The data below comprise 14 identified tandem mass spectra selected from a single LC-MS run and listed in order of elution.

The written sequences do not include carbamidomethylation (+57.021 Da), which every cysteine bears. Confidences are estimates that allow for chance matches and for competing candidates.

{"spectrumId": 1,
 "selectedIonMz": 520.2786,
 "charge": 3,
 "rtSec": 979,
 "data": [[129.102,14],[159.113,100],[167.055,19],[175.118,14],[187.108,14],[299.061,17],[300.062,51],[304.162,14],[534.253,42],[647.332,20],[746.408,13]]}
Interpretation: SVGRPSTQVLTEER [0.90]
Chemical formula: C64H111N21O24 | Calculated monoisotopic mass: 1557.8111 Da | Precursor error: +1.8 ppm
Marked peaks: 175.118 [y1] | 304.162 [y2] | 534.253 [y4] | 647.332 [y5] | 746.408 [y6] | 187.108 [b2] | 159.113 [a2]

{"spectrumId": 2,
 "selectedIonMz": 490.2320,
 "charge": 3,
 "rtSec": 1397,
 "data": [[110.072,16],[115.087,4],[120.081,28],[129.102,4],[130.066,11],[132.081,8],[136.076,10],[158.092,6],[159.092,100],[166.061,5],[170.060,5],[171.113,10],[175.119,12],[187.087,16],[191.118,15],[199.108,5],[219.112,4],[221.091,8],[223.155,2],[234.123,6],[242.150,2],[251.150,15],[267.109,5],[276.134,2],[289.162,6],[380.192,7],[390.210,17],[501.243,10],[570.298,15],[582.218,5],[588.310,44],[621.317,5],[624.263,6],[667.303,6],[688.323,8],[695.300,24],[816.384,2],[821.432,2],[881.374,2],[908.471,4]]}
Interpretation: LHEEDAWPTTGGR [0.99]
Chemical formula: C63H93N19O22 | Calculated monoisotopic mass: 1467.6743 Da | Precursor error: -0.1 ppm
Marked peaks: 175.119 [y1] | 289.162 [y3] | 390.210 [y4] | 588.310 [y6] | 251.150 [b2] | 380.192 [b3] | 624.263 [b5] | 695.300 [b6] | 881.374 [b7] | 158.092 [y1-NH3] | 570.298 [y6-H2O] | 223.155 [a2] | 667.303 [a6] | 171.113 [int. PT-CO] | 199.108 [int. PT] | 267.109 [int. HE] | 110.072 [imm(H)] | 159.092 [imm(W)]

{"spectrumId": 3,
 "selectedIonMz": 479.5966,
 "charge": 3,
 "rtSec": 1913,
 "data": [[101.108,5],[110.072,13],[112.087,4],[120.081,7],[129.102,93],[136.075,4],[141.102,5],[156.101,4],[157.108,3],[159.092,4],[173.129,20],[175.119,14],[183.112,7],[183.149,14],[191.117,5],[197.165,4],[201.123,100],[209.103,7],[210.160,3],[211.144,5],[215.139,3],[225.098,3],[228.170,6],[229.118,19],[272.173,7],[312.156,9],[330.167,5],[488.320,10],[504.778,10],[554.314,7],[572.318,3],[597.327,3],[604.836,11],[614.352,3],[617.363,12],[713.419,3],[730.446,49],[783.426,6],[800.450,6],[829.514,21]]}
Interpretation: DLTVAHSVWRPR [0.99]
Chemical formula: C64H101N21O17 | Calculated monoisotopic mass: 1435.7684 Da | Precursor error: -0.3 ppm
Marked peaks: 175.119 [y1] | 272.173 [y2] | 614.352 [y4] | 713.419 [y5] | 800.450 [y6] | 504.778 [y8++] | 554.314 [y9++] | 604.836 [y10++] | 229.118 [b2] | 330.167 [b3] | 157.108 [y1-H2O] | 597.327 [y4-NH3] | 783.426 [y6-NH3] | 312.156 [b3-H2O] | 201.123 [a2] | 209.103 [int. AH] | 215.139 [int. LT] | 225.098 [int. HS] | 110.072 [imm(H)] | 112.087 [imm(R-NH3)] | 159.092 [imm(W)]
Further peaks fit a co-eluting peptide: KVLELSLR/2 at m/z 479.31, with 228.170 [b2] | 488.320 [y4] | 617.363 [y5] | 730.446 [y6] | 829.514 [y7]

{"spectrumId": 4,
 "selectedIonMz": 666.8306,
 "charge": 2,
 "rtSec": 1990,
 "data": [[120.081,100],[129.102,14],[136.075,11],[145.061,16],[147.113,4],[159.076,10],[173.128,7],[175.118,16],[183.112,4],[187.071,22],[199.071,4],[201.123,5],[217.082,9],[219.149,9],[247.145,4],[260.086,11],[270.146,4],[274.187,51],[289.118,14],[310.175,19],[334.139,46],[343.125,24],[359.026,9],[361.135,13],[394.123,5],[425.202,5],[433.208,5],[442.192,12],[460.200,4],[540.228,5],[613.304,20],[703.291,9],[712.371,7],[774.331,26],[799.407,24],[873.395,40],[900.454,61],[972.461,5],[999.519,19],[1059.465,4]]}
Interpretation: DAFVTSVSHDVR [0.99]
Chemical formula: C57H89N17O20 | Calculated monoisotopic mass: 1331.6470 Da | Precursor error: -0.2 ppm
Marked peaks: 175.118 [y1] | 274.187 [y2] | 613.304 [y5] | 712.371 [y6] | 799.407 [y7] | 900.454 [y8] | 999.519 [y9] | 187.071 [b2] | 334.139 [b3] | 433.208 [b4] | 1059.465 [b10] | 159.076 [a2] | 173.128 [int. VT-CO] | 183.112 [int. VT-H2O] | 201.123 [int. VT] | 219.149 [int. FV-CO] | 247.145 [int. FV] | 120.081 [imm(F)]

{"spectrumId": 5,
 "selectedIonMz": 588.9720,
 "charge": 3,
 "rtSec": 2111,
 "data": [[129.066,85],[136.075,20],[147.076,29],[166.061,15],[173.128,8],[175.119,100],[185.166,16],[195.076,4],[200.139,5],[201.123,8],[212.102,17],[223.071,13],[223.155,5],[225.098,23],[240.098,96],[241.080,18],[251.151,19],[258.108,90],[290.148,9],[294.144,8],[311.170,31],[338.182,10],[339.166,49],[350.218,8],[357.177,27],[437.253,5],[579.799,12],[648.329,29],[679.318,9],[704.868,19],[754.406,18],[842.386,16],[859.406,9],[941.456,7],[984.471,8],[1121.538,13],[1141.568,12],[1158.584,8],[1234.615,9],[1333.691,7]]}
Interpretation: EQVIHSLVYSYRDR [0.99]
Chemical formula: C78H121N23O24 | Calculated monoisotopic mass: 1763.8955 Da | Precursor error: -0.7 ppm
Marked peaks: 175.119 [y1] | 290.148 [y2] | 859.406 [y6] | 1158.584 [y9] | 579.799 [y9++] | 648.329 [y10++] | 704.868 [y11++] | 754.406 [y12++] | 258.108 [b2] | 357.177 [b3] | 679.318 [y5-NH3] | 842.386 [y6-NH3] | 941.456 [y7-NH3] | 1141.568 [y9-NH3] | 240.098 [b2-H2O] | 241.080 [b2-NH3] | 339.166 [b3-H2O] | 173.128 [int. SL-CO] | 201.123 [int. SL] | 223.155 [int. IH-CO] | 225.098 [int. HS] | 251.151 [int. IH] | 338.182 [int. IHS] | 350.218 [int. VIH] | 437.253 [int. VIHS] | 136.075 [imm(Y)]

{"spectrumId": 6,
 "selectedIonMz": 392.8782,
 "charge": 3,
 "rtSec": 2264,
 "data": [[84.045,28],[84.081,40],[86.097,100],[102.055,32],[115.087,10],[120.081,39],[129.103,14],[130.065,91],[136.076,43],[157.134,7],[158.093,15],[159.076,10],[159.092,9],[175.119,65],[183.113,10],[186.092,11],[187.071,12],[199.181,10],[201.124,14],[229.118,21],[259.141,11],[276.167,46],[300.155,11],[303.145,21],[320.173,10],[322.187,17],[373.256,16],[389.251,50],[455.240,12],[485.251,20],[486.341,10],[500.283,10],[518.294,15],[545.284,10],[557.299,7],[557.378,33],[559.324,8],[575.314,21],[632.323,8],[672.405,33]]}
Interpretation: KWWTGEITR [0.99]
Chemical formula: C55H81N15O14 | Calculated monoisotopic mass: 1175.6087 Da | Precursor error: +3.4 ppm
Marked peaks: 175.119 [y1] | 276.167 [y2] | 389.251 [y3] | 518.294 [y4] | 575.314 [y5] | 158.093 [b2++] | 259.141 [y2-NH3] | 500.283 [y4-H2O] | 557.299 [y5-H2O] | 84.045 [imm(E-H2O)] | 84.081 [imm(K-NH3)] | 86.097 [imm(L/I)] | 102.055 [imm(E)] | 159.092 [imm(W)]
Further peaks fit a co-eluting peptide: LDALVVR/2 at m/z 393.25, with 229.118 [b2] | 300.155 [b3] | 373.256 [y3] | 486.341 [y4] | 557.378 [y5] | 672.405 [y6]

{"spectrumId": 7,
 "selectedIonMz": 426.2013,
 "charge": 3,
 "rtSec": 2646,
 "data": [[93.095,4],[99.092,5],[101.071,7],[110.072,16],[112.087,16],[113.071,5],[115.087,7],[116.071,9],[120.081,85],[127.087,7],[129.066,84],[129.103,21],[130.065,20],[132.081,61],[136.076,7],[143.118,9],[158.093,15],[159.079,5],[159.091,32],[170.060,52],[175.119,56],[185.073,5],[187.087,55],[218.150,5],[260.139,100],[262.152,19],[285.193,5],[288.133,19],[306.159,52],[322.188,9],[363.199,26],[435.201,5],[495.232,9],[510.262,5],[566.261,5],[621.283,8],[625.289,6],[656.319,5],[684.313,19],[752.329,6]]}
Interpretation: TWPDRWEMR [0.99]
Chemical formula: C57H81N17O15S | Calculated monoisotopic mass: 1275.5819 Da | Precursor error: +0.2 ppm
Marked peaks: 175.119 [y1] | 306.159 [y2] | 435.201 [y3] | 621.283 [y4] | 495.232 [y7++] | 288.133 [b2] | 656.319 [b5] | 158.093 [y1-NH3] | 260.139 [a2] | 684.313 [int. PDRWE] | 112.087 [imm(R-NH3)] | 159.091 [imm(W)]

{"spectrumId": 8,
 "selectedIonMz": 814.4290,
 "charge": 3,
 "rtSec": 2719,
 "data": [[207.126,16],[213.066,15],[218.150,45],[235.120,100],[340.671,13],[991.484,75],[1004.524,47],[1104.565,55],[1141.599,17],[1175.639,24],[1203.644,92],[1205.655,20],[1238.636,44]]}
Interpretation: VREAGVYSEIVPHTATAEEIAAK [0.90]
Chemical formula: C107H173N29O36 | Calculated monoisotopic mass: 2440.2598 Da | Precursor error: +2.2 ppm
Marked peaks: 218.150 [y2] | 1004.524 [y10] | 1238.636 [y12] | 991.484 [b9] | 1104.565 [b10] | 1203.644 [b11] | 1175.639 [a11] | 207.126 [int. PH-CO] | 235.120 [int. PH]

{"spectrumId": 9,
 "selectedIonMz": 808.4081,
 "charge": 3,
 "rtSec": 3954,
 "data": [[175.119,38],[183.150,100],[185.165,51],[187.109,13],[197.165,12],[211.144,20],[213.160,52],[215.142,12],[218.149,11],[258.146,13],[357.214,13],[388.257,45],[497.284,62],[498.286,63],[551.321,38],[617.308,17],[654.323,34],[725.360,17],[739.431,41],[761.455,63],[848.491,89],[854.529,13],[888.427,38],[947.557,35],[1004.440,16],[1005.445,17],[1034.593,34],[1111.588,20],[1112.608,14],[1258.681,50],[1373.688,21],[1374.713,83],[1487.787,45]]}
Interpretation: SGIPLGPDHEEEQSVSPIYGLAK [0.90]
Chemical formula: C107H167N27O37 | Calculated monoisotopic mass: 2422.2016 Da | Precursor error: +0.4 ppm
Marked peaks: 218.149 [y2] | 388.257 [y4] | 551.321 [y5] | 761.455 [y7] | 848.491 [y8] | 947.557 [y9] | 1034.593 [y10] | 258.146 [b3] | 617.308 [int. PLGPDH]

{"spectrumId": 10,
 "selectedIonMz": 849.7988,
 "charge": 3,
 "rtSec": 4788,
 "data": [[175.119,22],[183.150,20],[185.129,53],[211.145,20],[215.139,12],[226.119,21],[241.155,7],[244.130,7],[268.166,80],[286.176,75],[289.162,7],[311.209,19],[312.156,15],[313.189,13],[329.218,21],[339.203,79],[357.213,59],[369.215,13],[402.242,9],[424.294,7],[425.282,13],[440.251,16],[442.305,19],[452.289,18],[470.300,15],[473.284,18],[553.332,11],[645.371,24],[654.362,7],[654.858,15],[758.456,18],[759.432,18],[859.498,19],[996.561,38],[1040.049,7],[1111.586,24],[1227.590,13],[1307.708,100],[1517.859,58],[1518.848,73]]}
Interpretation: LATAITSVDGTPLPVDHTLTAALNR [0.99]
Chemical formula: C111H187N31O37 | Calculated monoisotopic mass: 2546.3704 Da | Precursor error: +1.6 ppm
Marked peaks: 175.119 [y1] | 289.162 [y2] | 402.242 [y3] | 473.284 [y4] | 645.371 [y6] | 758.456 [y7] | 859.498 [y8] | 996.561 [y9] | 1111.586 [y10] | 1307.708 [y12] | 654.362 [y12++] | 1517.859 [y14] | 759.432 [y14++] | 185.129 [b2] | 286.176 [b3] | 357.213 [b4] | 470.300 [b5] | 268.166 [b3-H2O] | 339.203 [b4-H2O] | 452.289 [b5-H2O] | 553.332 [b6-H2O] | 329.218 [a4] | 442.305 [a5] | 183.150 [int. PL-CO] | 211.145 [int. PL] | 215.139 [int. IT] | 226.119 [int. ATA-H2O] | 244.130 [int. ATA] | 312.156 [int. PVD] | 369.215 [int. GTPL]

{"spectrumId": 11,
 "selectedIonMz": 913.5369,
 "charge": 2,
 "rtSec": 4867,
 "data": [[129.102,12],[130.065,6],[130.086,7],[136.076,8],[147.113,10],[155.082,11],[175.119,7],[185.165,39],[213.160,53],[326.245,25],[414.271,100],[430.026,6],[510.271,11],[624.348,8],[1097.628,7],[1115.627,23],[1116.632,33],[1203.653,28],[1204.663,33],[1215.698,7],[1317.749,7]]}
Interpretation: VILATNVAETSLTVPGIK [0.90]
Chemical formula: C82H144N20O26 | Calculated monoisotopic mass: 1825.0561 Da | Precursor error: +1.7 ppm
Marked peaks: 147.113 [y1] | 414.271 [y4] | 1115.627 [y11] | 213.160 [b2] | 326.245 [b3] | 129.102 [y1-H2O] | 130.086 [y1-NH3] | 1097.628 [y11-H2O] | 185.165 [a2] | 155.082 [int. PG]

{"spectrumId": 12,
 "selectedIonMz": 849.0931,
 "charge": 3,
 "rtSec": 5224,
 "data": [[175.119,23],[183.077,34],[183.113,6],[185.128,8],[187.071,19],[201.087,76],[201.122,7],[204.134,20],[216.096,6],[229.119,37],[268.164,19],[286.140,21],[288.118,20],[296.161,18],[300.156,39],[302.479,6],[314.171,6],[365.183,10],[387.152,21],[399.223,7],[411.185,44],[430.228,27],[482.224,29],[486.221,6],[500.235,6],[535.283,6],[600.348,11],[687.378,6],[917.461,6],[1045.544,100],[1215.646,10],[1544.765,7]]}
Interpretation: EAIDAVIDLENM[Oxidation]GLPFNRTPEGK [0.90]
Chemical formula: C110H177N29O38S | Calculated monoisotopic mass: 2544.2530 Da | Precursor error: +1.8 ppm
Marked peaks: 204.134 [y2] | 430.228 [y4] | 687.378 [y6] | 1045.544 [y9] | 1215.646 [y11] | 201.087 [b2] | 314.171 [b3] | 500.235 [b5] | 183.077 [b2-H2O] | 296.161 [b3-H2O] | 411.185 [b4-H2O] | 482.224 [b5-H2O] | 185.128 [int. AI] | 187.071 [int. DA] | 201.122 [int. ID-CO] | 229.119 [int. ID] | 268.164 [int. GLP] | 286.140 [int. DAV] | 300.156 [int. AID] | 399.223 [int. IDAV]

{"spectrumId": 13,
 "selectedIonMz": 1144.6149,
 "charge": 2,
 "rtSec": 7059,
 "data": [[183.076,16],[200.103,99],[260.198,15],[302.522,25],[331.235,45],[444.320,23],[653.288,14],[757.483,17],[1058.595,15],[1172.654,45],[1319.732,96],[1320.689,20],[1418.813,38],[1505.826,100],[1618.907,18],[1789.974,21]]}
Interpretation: AQLGEGNLSVFNSVDDVVLALK [0.99]
Chemical formula: C101H166N26O34 | Calculated monoisotopic mass: 2287.2060 Da | Precursor error: +4.0 ppm
Marked peaks: 260.198 [y2] | 331.235 [y3] | 444.320 [y4] | 757.483 [y7] | 1172.654 [y11] | 1319.732 [y12] | 1505.826 [y14] | 1618.907 [y15] | 1789.974 [y17] | 200.103 [b2] | 183.076 [b2-NH3] | 653.288 [b7-NH3]

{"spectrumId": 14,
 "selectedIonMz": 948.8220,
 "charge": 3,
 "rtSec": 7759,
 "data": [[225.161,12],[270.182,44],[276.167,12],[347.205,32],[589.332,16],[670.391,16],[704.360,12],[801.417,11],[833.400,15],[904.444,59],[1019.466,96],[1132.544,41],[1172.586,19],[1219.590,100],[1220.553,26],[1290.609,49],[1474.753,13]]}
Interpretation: VAVPFGVTDLAQTAALASLDAEDELATR [0.90]
Chemical formula: C124H202N32O44 | Calculated monoisotopic mass: 2843.4553 Da | Precursor error: -3.9 ppm
Marked peaks: 276.167 [y2] | 347.205 [y3] | 589.332 [y5] | 704.360 [y6] | 833.400 [y7] | 904.444 [y8] | 1019.466 [y9] | 1132.544 [y10] | 1219.590 [y11] | 1290.609 [y12] | 1474.753 [y14] | 270.182 [b3] | 670.391 [b7]

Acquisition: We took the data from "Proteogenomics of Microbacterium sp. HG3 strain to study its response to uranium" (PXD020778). Material from Microbacterium sp. was analysed. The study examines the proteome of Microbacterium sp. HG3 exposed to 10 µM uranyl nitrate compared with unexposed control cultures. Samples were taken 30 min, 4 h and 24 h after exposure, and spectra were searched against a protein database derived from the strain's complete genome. Experimental condition: strain: HG3. Digested with trypsin. Source instrument: Q Exactive HF.